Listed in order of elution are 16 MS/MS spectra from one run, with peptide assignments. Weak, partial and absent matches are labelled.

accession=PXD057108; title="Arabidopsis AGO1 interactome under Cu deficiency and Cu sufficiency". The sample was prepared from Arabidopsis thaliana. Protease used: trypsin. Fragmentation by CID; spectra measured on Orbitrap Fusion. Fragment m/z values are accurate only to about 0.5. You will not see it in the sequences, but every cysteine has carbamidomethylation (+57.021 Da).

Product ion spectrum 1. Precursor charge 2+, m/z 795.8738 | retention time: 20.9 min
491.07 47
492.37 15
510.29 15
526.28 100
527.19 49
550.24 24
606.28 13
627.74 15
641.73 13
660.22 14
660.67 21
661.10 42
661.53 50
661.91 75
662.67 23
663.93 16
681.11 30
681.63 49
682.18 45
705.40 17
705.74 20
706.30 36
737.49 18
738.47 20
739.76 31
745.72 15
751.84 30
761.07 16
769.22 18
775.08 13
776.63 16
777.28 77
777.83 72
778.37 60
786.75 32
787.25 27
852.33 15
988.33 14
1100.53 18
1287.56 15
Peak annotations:
y4 491.07
b11^2+ 550.24
y5 606.28
parent-H2O^2+ 786.75
y9 988.33
y12-NH3 1287.56
Call: VSVDNSHGSTDGKMR picked at isotope +1 (about even)

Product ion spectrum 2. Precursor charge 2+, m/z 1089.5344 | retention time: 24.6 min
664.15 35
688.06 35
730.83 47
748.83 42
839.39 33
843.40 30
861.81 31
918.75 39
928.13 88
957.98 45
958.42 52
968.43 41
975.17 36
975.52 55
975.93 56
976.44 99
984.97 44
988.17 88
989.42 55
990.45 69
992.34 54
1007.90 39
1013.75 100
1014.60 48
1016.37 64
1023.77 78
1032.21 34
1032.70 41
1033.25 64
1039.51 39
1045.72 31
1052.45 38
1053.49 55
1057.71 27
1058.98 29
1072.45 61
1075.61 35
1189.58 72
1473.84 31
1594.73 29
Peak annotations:
b11 975.52
b12-NH3 1057.71
b13 1189.58
y15 1473.84
Call: VSTGASSN[Deamidated]AAKVDGPSSAEGKEK (about even)

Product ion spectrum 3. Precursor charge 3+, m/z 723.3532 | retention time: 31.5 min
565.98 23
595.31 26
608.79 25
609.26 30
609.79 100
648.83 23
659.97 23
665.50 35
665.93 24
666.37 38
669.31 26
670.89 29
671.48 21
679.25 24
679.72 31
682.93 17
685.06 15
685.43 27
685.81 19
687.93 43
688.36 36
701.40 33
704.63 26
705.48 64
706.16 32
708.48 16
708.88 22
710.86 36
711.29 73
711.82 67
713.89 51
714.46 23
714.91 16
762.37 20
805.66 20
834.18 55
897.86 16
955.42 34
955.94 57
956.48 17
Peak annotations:
y13^2+ 705.48
y14^2+ 762.37
y15^2+ 805.66
y16^2+ 834.18
y17^2+ 897.86
y18^2+ 955.94
Call: EKDQGSISSTSDLYGNRGPR picked at isotope +1 (highly likely)

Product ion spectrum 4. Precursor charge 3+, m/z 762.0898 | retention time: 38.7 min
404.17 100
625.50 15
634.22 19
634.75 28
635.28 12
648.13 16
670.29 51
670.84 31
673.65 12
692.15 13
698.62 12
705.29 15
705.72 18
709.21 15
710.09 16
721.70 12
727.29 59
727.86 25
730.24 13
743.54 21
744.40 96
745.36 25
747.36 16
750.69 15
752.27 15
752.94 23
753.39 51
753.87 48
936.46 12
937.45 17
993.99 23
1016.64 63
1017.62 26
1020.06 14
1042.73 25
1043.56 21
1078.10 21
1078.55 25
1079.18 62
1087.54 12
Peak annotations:
b12-H2O^2+ 625.50
b12^2+ 634.75
b14^2+ 747.36
y17^2+ 936.46
y9 1016.64
y9 isotope 1017.62
y19^2+ 1042.73
y20^2+ 1078.55
y10 1087.54
Call: KAVLTNIQAEKAPQEVTSEVK picked at isotope +1 (about even); alternatively KAVLTN[Deamidated]IQAEKAPQEVTSEVK (less likely); alternatively KAVLTNIQ[Deamidated]AEKAPQEVTSEVK (less likely)

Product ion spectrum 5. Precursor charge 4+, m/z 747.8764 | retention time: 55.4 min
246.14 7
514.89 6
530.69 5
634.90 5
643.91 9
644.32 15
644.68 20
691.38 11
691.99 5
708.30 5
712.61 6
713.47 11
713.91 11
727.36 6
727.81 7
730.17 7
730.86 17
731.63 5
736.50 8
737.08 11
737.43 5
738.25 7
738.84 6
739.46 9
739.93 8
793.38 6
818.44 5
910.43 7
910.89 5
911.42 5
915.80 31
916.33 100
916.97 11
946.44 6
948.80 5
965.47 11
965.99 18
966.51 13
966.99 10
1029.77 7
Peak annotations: none made
Call: not identified

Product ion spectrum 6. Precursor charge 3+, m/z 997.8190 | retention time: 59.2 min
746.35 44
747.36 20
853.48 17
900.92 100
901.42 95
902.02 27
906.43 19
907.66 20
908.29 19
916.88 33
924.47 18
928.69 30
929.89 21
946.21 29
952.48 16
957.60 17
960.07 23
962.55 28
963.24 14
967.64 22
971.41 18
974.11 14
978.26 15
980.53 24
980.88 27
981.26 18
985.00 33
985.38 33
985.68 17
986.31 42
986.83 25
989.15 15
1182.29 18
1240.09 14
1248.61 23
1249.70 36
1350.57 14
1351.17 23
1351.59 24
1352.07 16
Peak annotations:
y25^3+ 900.92
y8-H2O 906.43
y8 924.47
y17^2+ 928.69
y18^2+ 985.38
y25^2+ 1350.57
Call: QYPGGQYVELGPDIVEPHSYYPATPGR picked at isotope +1 (about even)

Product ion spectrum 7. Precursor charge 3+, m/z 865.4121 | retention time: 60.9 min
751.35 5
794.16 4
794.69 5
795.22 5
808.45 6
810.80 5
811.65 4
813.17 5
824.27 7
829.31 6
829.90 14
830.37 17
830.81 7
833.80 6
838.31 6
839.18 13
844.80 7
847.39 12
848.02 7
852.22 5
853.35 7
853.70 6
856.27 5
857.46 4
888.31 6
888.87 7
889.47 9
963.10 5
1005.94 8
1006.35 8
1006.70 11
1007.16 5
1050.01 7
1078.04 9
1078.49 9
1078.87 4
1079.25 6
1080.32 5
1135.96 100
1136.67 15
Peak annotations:
y16^2+ 889.47
y18^2+ 1005.94
y20^2+ 1078.04
y21^2+ 1135.96
b21^2+ 1136.67
Call: YCDGSSFTGNVEAVNPANKLFFR picked at isotope +1 (highly likely)

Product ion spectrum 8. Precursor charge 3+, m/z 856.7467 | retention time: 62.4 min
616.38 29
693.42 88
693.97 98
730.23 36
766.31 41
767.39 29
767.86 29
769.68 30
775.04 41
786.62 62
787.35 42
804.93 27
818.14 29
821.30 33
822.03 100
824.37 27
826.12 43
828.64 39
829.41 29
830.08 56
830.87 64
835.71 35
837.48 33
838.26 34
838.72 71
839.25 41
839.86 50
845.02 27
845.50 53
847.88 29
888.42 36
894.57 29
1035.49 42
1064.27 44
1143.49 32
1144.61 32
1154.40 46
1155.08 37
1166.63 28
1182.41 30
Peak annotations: none made
Call: not identified

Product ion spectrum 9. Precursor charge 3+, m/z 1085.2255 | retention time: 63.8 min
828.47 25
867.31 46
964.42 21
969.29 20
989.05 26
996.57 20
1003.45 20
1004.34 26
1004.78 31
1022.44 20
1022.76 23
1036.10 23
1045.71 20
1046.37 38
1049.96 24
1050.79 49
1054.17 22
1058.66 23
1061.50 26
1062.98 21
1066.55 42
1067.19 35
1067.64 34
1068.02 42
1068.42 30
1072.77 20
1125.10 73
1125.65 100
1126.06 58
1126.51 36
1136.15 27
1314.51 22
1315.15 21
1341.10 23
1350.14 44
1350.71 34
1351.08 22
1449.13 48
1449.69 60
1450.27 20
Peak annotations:
y11-H2O or y20^2+ 964.42
b9 1004.34
y23^2+ 1125.65
b25^2+ 1314.51
b26^2+ 1350.14
b28^2+ 1449.69
Call: AILSEFTEIPPEN[Deamidated]RVPSSTTTTPASAPTPAAV (less likely); alternatively AILSEFTEIPPENRVPSSTTTTPASAPTPAAV picked at isotope +1 (less likely)
Either deamidation, or the instrument picked a heavier isotope.

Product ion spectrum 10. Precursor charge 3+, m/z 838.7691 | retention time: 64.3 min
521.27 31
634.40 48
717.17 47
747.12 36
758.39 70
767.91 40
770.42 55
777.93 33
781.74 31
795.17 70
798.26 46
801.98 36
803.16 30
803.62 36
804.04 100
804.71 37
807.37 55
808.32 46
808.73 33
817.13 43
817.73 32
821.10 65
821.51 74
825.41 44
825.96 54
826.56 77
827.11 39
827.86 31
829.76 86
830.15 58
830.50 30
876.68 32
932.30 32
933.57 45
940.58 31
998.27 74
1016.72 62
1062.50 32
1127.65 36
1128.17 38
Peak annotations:
y5 or b4 521.27
y6 634.40
y8 876.68
y9 933.57
y21^2+ 1127.65
Call: LFLFTSKPEATQSMGQ[Deamidated]ILESSAK (about even); alternatively LFLFTSKPEATQ[Deamidated]SMGQILESSAK (less likely); alternatively LFLFTSKPEATQSMGQILESSAK picked at isotope +1 (less likely)

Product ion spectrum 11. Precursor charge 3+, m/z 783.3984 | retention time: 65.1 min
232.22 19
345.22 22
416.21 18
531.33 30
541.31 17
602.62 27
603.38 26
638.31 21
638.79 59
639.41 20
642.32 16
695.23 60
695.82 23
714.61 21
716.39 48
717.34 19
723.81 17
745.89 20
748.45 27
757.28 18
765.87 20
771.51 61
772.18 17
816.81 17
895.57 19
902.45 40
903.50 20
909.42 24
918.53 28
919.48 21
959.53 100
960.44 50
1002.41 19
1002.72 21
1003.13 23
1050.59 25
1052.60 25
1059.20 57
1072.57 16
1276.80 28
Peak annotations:
y2 232.22
y3 345.22
y4 416.21
y5 531.33
b5 541.31
b12^2+ 638.79
b6 642.32
b13^2+ 695.23
y7 716.39
y7 isotope 717.34
b14^2+ 723.81
b16^2+ 816.81
y18-H2O^2+ 895.57
y9 902.45
y9 isotope 903.50
b18^2+ 909.42
b8 918.53
b8 isotope 919.48
y10 959.53
y10 isotope 960.44
b20^2+ 1002.72
b21^2+ 1059.20
y11 1072.57
b12 1276.80
Call: VQLAETYLSQ[Deamidated]AALGDANADAIGR (more likely than not); alternatively VQ[Deamidated]LAETYLSQAALGDANADAIGR (less likely)
The site of the modification is ambiguous.

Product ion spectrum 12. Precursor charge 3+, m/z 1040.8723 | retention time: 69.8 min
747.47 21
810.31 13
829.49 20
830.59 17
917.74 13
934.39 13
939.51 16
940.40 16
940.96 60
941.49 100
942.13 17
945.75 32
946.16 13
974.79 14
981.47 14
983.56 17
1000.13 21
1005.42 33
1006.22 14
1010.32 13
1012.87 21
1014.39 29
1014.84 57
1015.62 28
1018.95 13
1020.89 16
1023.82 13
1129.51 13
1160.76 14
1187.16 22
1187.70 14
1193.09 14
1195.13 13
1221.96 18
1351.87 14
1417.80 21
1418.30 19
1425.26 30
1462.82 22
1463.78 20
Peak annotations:
y6 747.47
y15^2+ or y7-NH3 829.49
y8 917.74
y26^3+ or b8 945.75
y9 1014.84
b22^2+ 1187.16
y26^2+ 1417.80
b13 1462.82
b13 isotope 1463.78
Call: WVPLQSHPVFASLPSSQDEPAVSQLFPR picked at isotope +1 (about even)

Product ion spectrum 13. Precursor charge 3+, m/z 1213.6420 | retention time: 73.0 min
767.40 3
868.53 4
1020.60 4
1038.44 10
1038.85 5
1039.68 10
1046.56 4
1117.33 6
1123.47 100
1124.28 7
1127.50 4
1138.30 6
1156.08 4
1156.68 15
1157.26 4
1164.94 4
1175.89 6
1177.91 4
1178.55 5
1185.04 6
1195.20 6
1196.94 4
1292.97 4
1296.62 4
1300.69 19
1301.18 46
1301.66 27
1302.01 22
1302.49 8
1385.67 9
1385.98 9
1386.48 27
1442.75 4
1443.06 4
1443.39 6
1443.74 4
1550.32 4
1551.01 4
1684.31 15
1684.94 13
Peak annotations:
b9 868.53
b11-H2O 1020.60
b11 1038.44
y9 1046.56
y20^2+ 1123.47
y33^3+ 1156.08
b26^2+ 1296.62
y24^2+ 1300.69
y26^2+ 1385.67
b29-H2O^2+ 1443.39
y32^2+ 1684.31
Call: TAVPEGSLIGIPGSNQGSNNLTLKGWPLTGFDQLR picked at isotope +1 (about even)

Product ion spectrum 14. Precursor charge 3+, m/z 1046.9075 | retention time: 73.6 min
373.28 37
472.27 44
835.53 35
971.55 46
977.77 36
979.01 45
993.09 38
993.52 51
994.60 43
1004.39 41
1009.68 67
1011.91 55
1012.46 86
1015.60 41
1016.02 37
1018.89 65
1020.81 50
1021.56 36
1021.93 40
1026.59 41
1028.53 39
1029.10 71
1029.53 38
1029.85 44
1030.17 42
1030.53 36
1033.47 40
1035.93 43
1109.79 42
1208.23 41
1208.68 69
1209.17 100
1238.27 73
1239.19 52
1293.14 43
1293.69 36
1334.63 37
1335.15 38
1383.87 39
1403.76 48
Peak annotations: none made
Call: unknown

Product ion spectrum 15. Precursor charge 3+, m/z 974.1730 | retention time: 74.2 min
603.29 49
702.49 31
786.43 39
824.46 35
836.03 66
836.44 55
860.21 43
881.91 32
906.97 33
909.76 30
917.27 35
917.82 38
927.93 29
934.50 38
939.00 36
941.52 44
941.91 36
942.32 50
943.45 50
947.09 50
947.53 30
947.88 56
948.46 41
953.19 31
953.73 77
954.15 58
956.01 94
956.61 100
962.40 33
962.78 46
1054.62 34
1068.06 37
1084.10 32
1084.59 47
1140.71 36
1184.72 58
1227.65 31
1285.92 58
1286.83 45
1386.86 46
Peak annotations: none made
Call: unidentified

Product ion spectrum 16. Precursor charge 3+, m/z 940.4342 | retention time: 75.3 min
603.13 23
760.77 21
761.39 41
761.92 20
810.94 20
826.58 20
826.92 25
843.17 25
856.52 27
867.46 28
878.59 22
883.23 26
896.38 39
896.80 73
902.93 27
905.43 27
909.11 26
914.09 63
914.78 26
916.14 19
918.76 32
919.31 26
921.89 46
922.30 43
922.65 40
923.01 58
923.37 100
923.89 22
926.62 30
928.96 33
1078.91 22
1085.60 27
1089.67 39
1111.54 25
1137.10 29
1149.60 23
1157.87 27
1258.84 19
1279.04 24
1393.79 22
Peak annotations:
b15^2+ 761.39
b16^2+ 810.94
b18^2+ 896.80
b22^2+ 1157.87
b13 1393.79
Call: DPNGQQDLGNQLLGAVNGFNNFDWNA picked at isotope +1 (about even)